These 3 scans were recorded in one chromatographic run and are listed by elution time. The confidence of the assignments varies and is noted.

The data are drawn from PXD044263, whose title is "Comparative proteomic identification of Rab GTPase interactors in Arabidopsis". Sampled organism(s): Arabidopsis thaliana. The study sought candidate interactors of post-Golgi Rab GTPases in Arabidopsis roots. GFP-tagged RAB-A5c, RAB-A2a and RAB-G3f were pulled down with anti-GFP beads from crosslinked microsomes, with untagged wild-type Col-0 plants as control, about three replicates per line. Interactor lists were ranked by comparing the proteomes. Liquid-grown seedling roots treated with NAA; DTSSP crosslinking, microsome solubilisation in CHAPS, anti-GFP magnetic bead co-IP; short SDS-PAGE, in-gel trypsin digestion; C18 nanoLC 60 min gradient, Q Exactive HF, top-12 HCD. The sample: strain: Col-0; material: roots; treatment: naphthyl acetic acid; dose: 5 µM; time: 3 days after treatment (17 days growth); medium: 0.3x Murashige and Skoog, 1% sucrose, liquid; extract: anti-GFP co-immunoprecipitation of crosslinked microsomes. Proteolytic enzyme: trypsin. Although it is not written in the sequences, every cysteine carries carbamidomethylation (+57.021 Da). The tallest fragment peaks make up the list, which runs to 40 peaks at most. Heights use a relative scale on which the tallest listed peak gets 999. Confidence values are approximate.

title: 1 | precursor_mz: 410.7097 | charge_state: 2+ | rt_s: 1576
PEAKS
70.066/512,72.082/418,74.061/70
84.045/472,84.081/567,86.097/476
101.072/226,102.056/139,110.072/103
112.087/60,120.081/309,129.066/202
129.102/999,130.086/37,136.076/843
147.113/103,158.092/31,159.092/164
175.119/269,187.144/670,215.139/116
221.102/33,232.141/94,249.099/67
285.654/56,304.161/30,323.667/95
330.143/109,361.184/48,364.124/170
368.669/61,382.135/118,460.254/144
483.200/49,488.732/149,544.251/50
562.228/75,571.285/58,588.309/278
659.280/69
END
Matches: unidentified

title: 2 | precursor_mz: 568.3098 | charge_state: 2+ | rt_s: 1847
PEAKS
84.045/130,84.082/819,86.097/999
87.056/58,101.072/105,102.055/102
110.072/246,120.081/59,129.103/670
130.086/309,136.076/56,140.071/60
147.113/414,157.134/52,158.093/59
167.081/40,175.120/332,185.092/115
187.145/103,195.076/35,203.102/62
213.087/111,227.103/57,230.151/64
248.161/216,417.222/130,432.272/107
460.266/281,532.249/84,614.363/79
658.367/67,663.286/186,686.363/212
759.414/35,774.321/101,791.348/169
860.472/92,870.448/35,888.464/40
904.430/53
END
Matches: {"RGFVPETTTK": "85%"}
PTMs: none; Share of listed intensity explained: 51%; Order not fixed by the main ion series: R1-V4, P5-E6
Fragment ions: 147.113 y1, 248.161 y2, 460.266 b4, 686.363 b6, 888.464 b8, 129.103 y1-H2O, 130.086 y1-NH3, 230.151 y2-H2O, 870.448 b8-H2O, 432.272 a4, 658.367 a6, 84.045 imm(E-H2O), 84.082 imm(K-NH3), 102.055 imm(E), 120.081 imm(F)
Likely co-fragmented peptide: ETIQMDQNR (2+, m/z 567.77): 175.120 y1, 417.222 y3, 532.249 y4, 663.286 y5, 791.348 y6, 904.430 y7

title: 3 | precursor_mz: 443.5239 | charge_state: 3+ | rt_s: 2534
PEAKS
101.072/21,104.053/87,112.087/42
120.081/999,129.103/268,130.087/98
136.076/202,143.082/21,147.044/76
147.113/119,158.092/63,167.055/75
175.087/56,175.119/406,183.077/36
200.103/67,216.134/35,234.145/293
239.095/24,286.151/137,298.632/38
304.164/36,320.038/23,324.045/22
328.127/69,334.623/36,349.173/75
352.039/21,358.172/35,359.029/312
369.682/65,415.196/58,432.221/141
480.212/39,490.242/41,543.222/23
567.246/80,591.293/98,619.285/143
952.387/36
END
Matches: {"KDGCSKCSGDSK": "90%"}
PTMs: only the fixed ones; Share of listed intensity explained: 20%; Order not fixed by the main ion series: K1-D2, G3-G9
Fragment ions: 147.113 y1, 234.145 y2, 349.173 y3, 543.222 y10^2, 129.103 y1-H2O, 130.087 y1-NH3, 216.134 a2